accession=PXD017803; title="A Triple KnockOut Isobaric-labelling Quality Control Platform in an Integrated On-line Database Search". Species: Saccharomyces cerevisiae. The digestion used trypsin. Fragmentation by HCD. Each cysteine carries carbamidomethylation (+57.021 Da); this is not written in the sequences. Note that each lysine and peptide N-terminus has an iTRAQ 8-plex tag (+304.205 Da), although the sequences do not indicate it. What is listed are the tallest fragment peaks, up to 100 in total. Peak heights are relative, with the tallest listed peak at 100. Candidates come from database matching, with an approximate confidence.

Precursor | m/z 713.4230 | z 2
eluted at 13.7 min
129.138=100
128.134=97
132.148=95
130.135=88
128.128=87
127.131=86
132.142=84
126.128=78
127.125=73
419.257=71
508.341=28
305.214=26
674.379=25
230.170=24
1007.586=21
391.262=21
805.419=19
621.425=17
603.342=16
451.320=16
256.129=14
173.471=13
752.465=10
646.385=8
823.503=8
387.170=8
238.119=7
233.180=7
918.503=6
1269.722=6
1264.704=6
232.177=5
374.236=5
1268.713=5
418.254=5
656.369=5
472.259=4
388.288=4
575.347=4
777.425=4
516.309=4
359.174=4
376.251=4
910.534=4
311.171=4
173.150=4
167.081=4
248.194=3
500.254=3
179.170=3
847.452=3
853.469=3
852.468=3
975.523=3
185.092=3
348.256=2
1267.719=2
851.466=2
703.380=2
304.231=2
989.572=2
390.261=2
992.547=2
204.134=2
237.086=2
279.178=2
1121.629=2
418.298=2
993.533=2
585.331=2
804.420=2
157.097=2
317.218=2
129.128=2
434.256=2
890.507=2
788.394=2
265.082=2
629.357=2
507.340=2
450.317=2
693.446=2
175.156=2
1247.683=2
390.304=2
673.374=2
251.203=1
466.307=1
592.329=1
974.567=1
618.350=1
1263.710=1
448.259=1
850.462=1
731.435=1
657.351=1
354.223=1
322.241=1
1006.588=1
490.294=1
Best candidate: NPSAMLGK (0.99)
Calculated mass: 1424.8271 Da
Mass error: +3.1 ppm
Share of listed intensity explained: 27%
Organism: Saccharomyces cerevisiae
Explained peaks: 238.119 is internal PSA-H2O, 256.129 is internal PSA, 305.214 is intact tag, 387.170 is internal PSAM, 391.262 is a1, 419.257 is b1, 451.320 is y1, 500.254 is internal PSAML, 508.341 is y2, 516.309 is b2, 575.347 is a3, 585.331 is b3-H2O, 603.342 is b3, 621.425 is y3, 646.385 is a4, 656.369 is b4-H2O, 657.351 is b4-NH3, 674.379 is b4, 752.465 is y4, 777.425 is a5, 788.394 is b5-NH3, 805.419 is b5, 823.503 is y5, 890.507 is a6, 910.534 is y6, 918.503 is b6, 975.523 is b7, 989.572 is y7-H2O, 1007.586 is y7